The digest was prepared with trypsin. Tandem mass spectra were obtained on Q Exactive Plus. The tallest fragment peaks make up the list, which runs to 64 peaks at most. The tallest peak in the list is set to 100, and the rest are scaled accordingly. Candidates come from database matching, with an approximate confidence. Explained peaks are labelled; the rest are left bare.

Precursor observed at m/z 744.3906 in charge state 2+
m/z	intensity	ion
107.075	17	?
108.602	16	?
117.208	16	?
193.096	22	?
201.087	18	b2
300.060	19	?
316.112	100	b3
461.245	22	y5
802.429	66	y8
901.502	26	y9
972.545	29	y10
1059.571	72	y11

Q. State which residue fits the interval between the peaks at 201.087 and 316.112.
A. The observed gap, 115.025, agrees with the residue mass of aspartate (D), 115.027.

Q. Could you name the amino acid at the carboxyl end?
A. That is arginine (R).

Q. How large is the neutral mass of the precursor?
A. 1486.767 Da = 2 × (m/z − 1.00728).

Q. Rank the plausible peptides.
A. AEDISAVEVIGGATR
Match confidence: 99%

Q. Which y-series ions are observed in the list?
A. y5, y8, y9, y10 and y11.

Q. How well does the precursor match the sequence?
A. We calculate m/z 744.3886, so the error is +2.6 ppm.

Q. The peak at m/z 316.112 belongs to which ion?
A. m/z 316.112 is b3: the first 3 residues (AED), charge 1+.

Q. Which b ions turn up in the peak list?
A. b2 and b3.